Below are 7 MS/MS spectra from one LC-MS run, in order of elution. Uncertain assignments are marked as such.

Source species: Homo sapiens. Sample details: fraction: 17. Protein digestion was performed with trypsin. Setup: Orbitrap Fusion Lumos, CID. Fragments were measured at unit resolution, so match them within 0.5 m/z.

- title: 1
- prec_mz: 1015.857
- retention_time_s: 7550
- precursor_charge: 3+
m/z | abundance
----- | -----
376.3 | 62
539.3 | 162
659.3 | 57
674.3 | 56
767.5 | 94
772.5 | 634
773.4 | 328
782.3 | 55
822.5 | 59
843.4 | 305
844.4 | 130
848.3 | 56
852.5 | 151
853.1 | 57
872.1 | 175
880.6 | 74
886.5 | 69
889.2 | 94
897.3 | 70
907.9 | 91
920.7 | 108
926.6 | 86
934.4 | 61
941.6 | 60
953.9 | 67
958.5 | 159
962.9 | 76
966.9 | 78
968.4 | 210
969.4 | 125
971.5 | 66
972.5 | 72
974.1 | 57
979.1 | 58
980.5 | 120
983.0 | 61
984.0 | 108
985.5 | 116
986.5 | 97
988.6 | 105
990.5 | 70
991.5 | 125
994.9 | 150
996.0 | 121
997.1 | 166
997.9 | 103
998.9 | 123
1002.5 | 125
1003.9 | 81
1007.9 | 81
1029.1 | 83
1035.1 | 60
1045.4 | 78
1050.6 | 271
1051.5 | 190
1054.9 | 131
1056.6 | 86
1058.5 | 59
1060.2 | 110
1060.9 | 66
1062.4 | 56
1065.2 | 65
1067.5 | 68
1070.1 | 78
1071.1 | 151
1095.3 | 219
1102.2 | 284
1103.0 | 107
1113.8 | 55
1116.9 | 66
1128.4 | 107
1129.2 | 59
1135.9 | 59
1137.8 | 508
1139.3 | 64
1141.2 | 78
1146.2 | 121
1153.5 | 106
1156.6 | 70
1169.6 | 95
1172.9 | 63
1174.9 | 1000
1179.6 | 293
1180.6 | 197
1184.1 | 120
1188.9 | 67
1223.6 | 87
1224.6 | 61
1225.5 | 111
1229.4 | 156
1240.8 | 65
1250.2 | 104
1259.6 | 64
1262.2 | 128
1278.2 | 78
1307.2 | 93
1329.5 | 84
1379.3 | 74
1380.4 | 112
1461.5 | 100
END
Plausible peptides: {"(+229.16)-SDYQLTIEPLLEQEADGAAPQLTASR": "highly likely"}
Interpreted peaks: 772.5 (y7), 773.4 (y7 isotope), 843.4 (y8), 844.4 (y8 isotope), 880.6 (b13^2+), 980.5 (b15^2+), 998.9 (y19^2+), 1029.1 (b16-18^2+), 1050.6 (b7), 1051.5 (b7 isotope), 1102.2 (b18^2+), 1137.8 (b19^2+), 1179.6 (b8), 1180.6 (b8 isotope), 1250.2 (b21^2+), 1259.6 (b9-17)

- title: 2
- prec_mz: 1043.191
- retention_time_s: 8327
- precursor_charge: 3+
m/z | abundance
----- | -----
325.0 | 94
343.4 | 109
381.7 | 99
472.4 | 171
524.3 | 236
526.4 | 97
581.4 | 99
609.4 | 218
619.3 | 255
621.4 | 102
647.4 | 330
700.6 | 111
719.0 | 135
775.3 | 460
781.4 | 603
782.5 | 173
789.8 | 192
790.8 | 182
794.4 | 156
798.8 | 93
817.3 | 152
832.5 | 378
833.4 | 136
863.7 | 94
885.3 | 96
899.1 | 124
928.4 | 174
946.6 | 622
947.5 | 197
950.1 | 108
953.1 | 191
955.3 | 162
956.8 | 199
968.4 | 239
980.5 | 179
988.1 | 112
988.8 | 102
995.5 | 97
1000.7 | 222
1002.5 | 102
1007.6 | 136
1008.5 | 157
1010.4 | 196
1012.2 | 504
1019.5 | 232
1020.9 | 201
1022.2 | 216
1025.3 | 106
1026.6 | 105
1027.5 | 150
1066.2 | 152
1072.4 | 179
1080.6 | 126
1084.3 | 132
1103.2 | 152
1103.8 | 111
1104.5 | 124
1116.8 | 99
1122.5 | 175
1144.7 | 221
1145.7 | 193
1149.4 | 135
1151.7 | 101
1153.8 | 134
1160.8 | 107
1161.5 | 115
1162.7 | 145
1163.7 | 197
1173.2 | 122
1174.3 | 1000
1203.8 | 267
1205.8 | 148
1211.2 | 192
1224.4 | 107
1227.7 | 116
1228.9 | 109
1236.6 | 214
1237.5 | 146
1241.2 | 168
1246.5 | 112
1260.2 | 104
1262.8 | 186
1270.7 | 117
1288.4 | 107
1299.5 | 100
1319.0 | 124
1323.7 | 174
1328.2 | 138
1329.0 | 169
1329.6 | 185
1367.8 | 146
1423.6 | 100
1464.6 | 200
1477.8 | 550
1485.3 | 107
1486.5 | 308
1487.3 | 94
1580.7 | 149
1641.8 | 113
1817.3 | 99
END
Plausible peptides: {"(+229.16)-LEHGDGGILDLDDILC(+57.02)DVADDK(+229.16)DR": "almost certain"}
Interpreted peaks: 343.4 (b1), 472.4 (b2), 524.3 (y7^2+), 581.4 (a3), 609.4 (b3), 647.4 (y3), 775.3 (y11^2+), 781.4 (b5), 782.5 (b5 isotope), 832.5 (y12^2+), 946.6 (y14^2+), 980.5 (a8), 1008.5 (b8), 1162.7 (y8), 1174.3 (y19^2+), 1236.6 (b10), 1237.5 (b10 isotope), 1241.2 (b21^2+), 1260.2 (y21^2+), 1329.0 (y22^2+)

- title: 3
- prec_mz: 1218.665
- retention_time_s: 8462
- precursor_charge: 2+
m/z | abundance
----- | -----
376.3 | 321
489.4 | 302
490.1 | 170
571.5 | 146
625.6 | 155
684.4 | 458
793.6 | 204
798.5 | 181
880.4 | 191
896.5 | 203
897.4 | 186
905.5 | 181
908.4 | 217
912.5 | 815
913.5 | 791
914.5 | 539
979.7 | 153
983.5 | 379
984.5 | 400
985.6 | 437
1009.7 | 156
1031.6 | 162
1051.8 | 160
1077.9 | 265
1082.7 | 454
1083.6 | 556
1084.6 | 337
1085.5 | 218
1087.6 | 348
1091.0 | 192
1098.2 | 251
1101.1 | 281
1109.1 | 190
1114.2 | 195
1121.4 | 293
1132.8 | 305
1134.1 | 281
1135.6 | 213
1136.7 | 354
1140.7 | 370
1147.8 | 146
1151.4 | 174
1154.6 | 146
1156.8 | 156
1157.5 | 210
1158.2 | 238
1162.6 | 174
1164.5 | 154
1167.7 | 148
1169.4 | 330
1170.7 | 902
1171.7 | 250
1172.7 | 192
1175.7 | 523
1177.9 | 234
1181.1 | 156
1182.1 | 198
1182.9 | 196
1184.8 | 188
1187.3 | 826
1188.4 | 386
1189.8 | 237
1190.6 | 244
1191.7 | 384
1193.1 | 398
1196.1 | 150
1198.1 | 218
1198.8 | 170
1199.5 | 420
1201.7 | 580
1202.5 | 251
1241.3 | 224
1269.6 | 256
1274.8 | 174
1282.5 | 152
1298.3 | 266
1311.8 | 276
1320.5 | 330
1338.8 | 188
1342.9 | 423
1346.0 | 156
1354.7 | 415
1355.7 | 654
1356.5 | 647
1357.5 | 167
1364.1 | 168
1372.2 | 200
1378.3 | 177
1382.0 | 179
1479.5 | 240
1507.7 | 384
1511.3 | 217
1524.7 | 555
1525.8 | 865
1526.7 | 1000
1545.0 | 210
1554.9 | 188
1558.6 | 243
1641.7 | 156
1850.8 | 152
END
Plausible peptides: {"(+229.16)-INNLLDAVGQC(+57.02)EEYVLK(+229.16)": "highly likely"}
Interpreted peaks: 376.3 (y1), 489.4 (y2), 571.5 (b3 or y3-17), 684.4 (b4), 880.4 (y5), 912.5 (b6), 983.5 (b7), 1009.7 (y6), 1082.7 (b8), 1169.4 (y7), 1354.7 (y9), 1524.7 (y11)

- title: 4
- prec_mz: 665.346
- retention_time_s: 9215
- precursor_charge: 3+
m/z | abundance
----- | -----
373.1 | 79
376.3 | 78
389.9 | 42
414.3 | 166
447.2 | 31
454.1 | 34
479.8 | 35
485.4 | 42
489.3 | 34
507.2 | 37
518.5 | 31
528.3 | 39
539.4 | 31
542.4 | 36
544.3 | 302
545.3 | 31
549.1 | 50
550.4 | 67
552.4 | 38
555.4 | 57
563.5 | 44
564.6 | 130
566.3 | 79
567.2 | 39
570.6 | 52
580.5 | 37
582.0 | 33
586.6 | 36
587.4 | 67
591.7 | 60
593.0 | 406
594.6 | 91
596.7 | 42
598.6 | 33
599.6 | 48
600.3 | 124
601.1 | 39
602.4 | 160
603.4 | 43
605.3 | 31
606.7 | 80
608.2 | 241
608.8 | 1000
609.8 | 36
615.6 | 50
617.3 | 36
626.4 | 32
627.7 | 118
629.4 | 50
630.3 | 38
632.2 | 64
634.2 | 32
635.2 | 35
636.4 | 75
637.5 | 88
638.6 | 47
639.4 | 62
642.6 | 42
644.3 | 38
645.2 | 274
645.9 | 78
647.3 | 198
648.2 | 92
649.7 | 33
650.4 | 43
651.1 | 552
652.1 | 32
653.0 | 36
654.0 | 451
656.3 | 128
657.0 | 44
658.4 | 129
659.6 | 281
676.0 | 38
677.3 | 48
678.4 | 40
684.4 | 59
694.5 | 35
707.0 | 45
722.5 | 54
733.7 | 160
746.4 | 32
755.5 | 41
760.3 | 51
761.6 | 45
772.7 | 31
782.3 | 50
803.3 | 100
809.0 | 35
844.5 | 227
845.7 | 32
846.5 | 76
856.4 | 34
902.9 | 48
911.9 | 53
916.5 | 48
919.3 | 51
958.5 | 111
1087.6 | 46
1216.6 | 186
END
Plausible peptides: {"(+42.01)-M(+15.99)M(+15.99)PSRTNLATGIPSSK(+229.16)": "about even"}
Interpreted peaks: 376.3 (y1), 550.4 (y3), 602.4 (y15^3+), 608.8 (y10^2+), 647.3 (y4), 648.2 (y4 isotope), 677.3 (b5), 1216.6 (y10 or b11-18)

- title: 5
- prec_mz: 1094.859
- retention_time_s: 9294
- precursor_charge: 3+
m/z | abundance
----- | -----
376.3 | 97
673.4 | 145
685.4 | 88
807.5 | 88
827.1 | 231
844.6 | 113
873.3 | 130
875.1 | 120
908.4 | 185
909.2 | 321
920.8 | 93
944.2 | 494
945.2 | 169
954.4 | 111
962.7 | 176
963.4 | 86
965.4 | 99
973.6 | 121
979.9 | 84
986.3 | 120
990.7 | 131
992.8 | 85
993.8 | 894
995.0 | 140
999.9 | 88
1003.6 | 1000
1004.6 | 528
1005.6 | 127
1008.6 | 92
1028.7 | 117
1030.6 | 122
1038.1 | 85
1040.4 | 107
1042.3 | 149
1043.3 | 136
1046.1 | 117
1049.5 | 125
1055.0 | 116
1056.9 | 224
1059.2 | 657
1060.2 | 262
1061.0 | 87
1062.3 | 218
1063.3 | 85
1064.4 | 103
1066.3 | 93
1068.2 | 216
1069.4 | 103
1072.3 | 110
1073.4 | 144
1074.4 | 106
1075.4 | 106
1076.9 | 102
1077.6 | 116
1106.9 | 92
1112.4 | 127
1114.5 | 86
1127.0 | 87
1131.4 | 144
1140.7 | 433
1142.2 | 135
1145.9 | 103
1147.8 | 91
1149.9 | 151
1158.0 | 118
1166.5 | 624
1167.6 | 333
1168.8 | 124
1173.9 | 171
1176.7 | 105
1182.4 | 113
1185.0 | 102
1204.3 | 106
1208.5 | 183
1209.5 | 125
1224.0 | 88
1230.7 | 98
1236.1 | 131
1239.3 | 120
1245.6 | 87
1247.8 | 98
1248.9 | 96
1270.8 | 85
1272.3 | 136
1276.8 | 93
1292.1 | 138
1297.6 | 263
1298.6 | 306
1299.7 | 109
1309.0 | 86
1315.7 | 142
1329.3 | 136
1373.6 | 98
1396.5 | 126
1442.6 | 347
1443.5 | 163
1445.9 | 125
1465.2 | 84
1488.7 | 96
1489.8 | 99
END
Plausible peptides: {"(+229.16)-NEAETTSM(+15.99)VSM(+15.99)PLYAVMYPVFNELER": "highly likely"}
Interpreted peaks: 673.4 (b4), 827.1 (b13^2+), 908.4 (b14^2+), 944.2 (b15^2+), 993.8 (b16^2+), 1003.6 (y8), 1004.6 (y8 isotope), 1038.1 (y17^2+), 1059.2 (b17^2+), 1140.7 (b18^2+), 1166.5 (y9), 1167.6 (y9 isotope), 1208.5 (b9), 1209.5 (b9 isotope), 1297.6 (y10), 1442.6 (b11), 1443.5 (b11 isotope)

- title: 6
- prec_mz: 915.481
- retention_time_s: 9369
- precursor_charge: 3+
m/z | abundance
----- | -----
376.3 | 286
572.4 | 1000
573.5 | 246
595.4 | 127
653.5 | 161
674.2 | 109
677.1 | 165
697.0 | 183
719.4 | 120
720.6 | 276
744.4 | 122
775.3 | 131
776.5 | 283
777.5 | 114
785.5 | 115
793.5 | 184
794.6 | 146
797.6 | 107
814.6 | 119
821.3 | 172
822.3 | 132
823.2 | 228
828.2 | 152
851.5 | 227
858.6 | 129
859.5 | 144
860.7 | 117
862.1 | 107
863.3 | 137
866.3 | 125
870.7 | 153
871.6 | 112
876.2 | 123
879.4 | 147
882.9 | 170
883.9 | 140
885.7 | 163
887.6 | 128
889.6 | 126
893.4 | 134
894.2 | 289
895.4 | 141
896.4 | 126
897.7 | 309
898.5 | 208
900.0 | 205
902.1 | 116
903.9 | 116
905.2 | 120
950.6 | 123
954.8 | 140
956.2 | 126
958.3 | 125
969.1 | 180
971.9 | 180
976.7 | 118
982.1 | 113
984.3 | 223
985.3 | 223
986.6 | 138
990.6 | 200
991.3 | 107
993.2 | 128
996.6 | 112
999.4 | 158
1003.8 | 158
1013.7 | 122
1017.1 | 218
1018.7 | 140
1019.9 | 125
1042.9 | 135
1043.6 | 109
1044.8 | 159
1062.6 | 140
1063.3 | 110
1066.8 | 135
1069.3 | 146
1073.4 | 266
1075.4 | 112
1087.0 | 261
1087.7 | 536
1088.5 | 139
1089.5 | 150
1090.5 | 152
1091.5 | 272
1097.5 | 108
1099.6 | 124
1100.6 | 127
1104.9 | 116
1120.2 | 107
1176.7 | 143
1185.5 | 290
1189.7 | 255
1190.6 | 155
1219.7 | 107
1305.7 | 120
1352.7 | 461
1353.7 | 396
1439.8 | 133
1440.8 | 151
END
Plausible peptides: {"(+229.16)-TIQELFEVYSPMDDAGFPVK(+229.16)": "highly likely"}
Interpreted peaks: 376.3 (y1), 572.4 (y3 or b3), 653.5 (y10^2+), 697.0 (y11^2+), 719.4 (y4), 720.6 (b10^2+), 776.5 (y5), 777.5 (y5 isotope), 814.6 (b5), 1013.7 (b16^2+ or y16-18^2+), 1087.0 (y17^2+ or b17^2+), 1090.5 (b7), 1189.7 (b8), 1305.7 (y10), 1352.7 (b9), 1353.7 (b9 isotope), 1439.8 (b10)

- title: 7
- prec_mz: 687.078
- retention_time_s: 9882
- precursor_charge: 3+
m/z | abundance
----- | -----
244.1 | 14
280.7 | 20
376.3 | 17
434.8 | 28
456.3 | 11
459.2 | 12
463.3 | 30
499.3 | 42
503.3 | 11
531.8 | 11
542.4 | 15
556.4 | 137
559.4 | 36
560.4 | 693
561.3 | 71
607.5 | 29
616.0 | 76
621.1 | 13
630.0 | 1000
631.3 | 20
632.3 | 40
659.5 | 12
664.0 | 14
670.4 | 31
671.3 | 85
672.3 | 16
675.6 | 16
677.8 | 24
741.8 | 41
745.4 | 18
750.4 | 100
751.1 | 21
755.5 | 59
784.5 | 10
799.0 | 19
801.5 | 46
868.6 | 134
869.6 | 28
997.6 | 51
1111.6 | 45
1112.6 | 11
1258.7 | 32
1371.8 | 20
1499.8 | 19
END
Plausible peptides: {"(+229.16)-LIDALIENFLQPSK(+229.16)": "almost certain"}
Interpreted peaks: 376.3 (y1), 434.8 (b6^2+), 456.3 (b2), 463.3 (y2), 499.3 (b7^2+), 556.4 (b8^2+), 560.4 (y3), 561.3 (y3 isotope), 630.0 (b9^2+), 670.4 (y4-18), 671.3 (y4-17), 672.3 (y4-17 isotope), 750.4 (b11^2+), 755.5 (b5), 801.5 (y5), 868.6 (b6), 869.6 (b6 isotope), 997.6 (b7), 1111.6 (b8), 1112.6 (b8 isotope), 1258.7 (b9), 1371.8 (b10), 1499.8 (b11)